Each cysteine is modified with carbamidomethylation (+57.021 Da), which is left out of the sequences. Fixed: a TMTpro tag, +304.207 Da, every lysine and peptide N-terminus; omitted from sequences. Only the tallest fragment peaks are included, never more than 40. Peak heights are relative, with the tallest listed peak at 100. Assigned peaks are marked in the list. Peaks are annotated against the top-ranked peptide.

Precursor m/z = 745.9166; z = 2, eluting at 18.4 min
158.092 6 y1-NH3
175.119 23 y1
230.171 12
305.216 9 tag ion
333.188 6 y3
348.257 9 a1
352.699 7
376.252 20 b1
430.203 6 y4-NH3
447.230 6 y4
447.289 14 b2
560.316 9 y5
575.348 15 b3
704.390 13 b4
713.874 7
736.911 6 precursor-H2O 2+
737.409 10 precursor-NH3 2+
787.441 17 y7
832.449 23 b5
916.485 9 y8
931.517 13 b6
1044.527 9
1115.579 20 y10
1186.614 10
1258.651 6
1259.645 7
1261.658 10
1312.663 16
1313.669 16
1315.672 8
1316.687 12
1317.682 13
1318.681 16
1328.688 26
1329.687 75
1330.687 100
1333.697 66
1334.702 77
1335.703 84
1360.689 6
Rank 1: AAQEQVLNASR
Certainty: 0.99
Modifications: only the fixed ones
Elemental formula: C56[13C]7H108N18[15N]2O21
Calculated mass: 1489.8173 Da
Species: Homo sapiens
Residues the ladder does not order: A9-S10

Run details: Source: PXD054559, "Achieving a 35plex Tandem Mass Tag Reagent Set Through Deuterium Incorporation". Sample organism: Homo sapiens. Recorded for this sample: material: cells. The protease here was trypsin. Fragmentation was carried out by HCD.